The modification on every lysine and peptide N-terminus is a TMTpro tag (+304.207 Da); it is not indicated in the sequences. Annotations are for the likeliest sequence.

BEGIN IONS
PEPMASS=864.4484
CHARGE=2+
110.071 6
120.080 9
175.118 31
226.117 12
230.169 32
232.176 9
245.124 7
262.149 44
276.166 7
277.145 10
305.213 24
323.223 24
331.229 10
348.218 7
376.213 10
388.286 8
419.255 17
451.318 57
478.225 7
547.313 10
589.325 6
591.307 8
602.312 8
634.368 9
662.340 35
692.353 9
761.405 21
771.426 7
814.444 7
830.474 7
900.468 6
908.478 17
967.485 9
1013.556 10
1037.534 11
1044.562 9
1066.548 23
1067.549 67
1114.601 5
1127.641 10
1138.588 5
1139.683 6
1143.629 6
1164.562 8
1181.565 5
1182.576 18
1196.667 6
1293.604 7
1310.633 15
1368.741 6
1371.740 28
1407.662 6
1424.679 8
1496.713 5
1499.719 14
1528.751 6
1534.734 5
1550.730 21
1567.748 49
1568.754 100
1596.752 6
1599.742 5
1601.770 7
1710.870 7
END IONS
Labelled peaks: 175.118 (y1 +R) | 262.149 (y2 +S) | 478.225 (y4 +SE) | 591.307 (y5 +L) | 692.353 (y6 +T) | 967.485 (y8 +FQ) | 1066.548 (y9 +V) | 1181.565 (y10 +D) | 419.255 (b1 +N) | 547.313 (b2 +Q) | 662.340 (b3 +D) | 761.405 (b4 +V) | 908.478 (b5 +F) | 245.124 (y2-NH3) | 120.080 (Imm-F) | 305.213 (cleaved tag)
Match: NQDVFQTLSESR - high, 99%
PTMs: only the fixed ones | Molecular formula: C67[13C]7H119N19[15N]2O26 | Calculated mass: 1726.8811 Da | Precursor error: +0.7 ppm | Matched intensity: 28% | Backbone bonds with an ion: 10 of 11 | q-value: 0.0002 | Source protein: Molybdenum cofactor sulfurase (Mocos, Q14CH1) | Residues: 812-823

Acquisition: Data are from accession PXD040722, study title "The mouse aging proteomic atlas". The sample was sourced from Mus musculus. Conditions of this sample: strain: C57BL/6J; genotype: wild type; mixed in run: ages 6, 15, 24 and 30 months. Proteins were digested with trypsin. Instrument = Orbitrap Fusion Lumos.